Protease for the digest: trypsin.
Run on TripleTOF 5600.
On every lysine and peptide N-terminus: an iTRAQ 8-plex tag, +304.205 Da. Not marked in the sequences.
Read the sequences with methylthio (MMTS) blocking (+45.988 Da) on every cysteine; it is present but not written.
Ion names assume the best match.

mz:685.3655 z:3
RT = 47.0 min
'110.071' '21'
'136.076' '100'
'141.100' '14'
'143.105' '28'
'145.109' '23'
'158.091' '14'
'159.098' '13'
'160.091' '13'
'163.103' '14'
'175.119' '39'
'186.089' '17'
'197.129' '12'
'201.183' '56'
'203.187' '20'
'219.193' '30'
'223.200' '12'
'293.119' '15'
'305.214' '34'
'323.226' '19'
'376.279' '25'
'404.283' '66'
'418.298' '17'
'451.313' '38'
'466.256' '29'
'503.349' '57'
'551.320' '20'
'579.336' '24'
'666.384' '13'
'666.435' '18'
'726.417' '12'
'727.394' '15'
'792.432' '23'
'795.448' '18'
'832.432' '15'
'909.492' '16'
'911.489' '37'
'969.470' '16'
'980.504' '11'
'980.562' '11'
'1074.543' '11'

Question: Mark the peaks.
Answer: immonium H 110.071 | immonium Y 136.076 | y1-NH3 158.091 | y1 175.119 | NA internal 186.089 | whole tag 305.214 | a1 376.279 | b1 404.283 | y4 466.256 | b2 503.349 | y5 579.336 | y6 726.417 | b4 795.448 | b5 909.492 | y8 911.489 | y9 1074.543

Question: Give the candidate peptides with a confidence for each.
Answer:
1) VVYENAYGQFIGPHR - 99%